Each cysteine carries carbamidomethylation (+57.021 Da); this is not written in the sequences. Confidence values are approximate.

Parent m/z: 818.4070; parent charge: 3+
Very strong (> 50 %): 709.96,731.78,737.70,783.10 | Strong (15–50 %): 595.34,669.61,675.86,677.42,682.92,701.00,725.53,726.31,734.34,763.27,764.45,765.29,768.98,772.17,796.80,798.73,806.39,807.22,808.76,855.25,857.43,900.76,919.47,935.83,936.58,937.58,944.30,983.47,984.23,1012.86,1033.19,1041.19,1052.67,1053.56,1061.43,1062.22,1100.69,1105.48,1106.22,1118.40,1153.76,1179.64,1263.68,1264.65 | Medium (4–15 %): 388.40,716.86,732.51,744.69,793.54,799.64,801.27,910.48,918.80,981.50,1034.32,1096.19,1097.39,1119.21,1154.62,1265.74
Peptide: LEEGHSSAVAAHYNELQEVGLAK isolated at M+1, probability 0.60; else LEEGHSSAVAAHYN(deam)ELQEVGLAK, probability 0.10; else something unlisted, probability 0.30
The extra dalton could be deamidation or an isotope peak.
Precursor neutral mass: 2452.199 Da (M+1 peak)
Fragment annotation for the leading candidate:
y4 388.40
b12++ 595.34
y12++ 701.00
y21+++ 737.70
y14++ 772.17
b15++ 798.73
b16++ 855.25
y8 or y16++ 857.43
y17++ 900.76
b9 910.48
y18++ 944.30
b10 981.50
b18++ 983.47
y19++ 1012.86
b19++ 1033.19
y20++ 1041.19
b11 or b20-H2O++ 1052.67
b20++ 1061.43
y10 1100.69
y21++ 1105.48
b21++ 1118.40
b22++ 1153.76
y11 1263.68
y11 isotope 1264.65

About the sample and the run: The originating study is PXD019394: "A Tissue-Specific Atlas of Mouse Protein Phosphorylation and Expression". Species of origin: Mus musculus. Part of a tissue atlas of mouse protein expression and phosphorylation across nine tissues. These runs hold brain protein expression profiled by GeLC-MS, with 12 gel slices, and testis phosphoproteome profiled by SCX fractionation and IMAC enrichment, with 12 fractions each injected twice. Sample conditions: run type: fraction series; material: brain; extract: whole proteome, in-gel tryptic digest; fraction: 7. The digestion used trypsin. The spectra come from LTQ Orbitrap, and fragmentation was by CID. The fragment scans are low resolution (about ±0.5 m/z).